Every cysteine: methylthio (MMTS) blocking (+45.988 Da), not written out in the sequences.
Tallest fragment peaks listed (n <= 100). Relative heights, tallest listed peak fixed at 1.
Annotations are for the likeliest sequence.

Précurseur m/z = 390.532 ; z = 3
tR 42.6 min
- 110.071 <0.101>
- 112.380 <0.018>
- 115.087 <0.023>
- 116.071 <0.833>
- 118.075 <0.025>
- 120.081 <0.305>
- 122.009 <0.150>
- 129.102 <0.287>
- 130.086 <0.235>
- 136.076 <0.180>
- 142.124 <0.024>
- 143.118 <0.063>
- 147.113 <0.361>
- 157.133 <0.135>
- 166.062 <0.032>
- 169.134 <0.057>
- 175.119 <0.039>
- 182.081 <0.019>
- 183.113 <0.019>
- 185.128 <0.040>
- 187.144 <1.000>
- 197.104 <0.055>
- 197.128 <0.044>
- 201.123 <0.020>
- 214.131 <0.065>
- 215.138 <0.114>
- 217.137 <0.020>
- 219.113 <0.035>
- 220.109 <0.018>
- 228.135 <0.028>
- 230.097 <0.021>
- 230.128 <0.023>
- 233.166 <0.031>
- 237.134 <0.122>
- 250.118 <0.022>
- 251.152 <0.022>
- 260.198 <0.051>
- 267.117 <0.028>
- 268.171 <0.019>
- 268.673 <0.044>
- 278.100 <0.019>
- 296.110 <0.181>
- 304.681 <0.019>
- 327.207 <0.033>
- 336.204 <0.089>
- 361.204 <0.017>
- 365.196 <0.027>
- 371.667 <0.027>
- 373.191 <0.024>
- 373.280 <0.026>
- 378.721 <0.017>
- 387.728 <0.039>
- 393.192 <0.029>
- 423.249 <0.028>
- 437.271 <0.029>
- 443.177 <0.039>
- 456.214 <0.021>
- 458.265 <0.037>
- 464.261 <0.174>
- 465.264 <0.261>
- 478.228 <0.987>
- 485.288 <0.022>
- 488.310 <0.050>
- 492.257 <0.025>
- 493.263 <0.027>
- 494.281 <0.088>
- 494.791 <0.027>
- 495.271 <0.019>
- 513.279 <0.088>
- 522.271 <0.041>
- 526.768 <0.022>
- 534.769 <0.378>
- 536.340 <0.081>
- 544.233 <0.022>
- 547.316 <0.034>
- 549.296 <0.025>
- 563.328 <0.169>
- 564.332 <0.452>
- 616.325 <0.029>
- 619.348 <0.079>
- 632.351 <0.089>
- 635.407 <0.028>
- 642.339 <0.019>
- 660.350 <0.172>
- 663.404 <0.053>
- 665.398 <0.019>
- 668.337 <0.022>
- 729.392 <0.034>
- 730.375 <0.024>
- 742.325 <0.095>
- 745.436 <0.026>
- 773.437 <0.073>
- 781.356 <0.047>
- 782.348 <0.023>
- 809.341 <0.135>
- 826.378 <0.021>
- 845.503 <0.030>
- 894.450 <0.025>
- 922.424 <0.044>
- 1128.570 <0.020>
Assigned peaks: 120.081 -> imm F | 129.102 -> y1-H2O | 130.086 -> y1-NH3 | 147.113 -> y1 | 187.144 -> a2 | 197.128 -> b2-H2O | 215.138 -> b2 | 278.100 -> y2-H2O | 296.110 -> y2 | 304.681 -> b6-H2O^2 | 371.667 -> y6^2 | 443.177 -> y3 | 478.228 -> y8^2 | 534.769 -> y9^2 | 742.325 -> y6
Plausible peptides:
#1 TLGRPTTFCK	99%
Mods: only the fixed ones
Elemental formula: C50H84N14O14S2
Intensity explained: 43%
Cleavages seen: 6 of 9
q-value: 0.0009
Taxon: Rattus norvegicus
Precursor neutral mass: 1168.574 Da
Order taken from the database: G3-R4, P5-T7

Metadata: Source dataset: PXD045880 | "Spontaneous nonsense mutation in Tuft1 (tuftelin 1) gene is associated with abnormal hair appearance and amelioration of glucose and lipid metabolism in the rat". Source organism: Rattus norvegicus. Recorded for this sample: strain: BXH6 recombinant inbred; material: liver; genotype: wild type. The digesting enzyme was trypsin. The mass spectrometer used was Orbitrap Exploris 480, with HCD as the fragmentation method.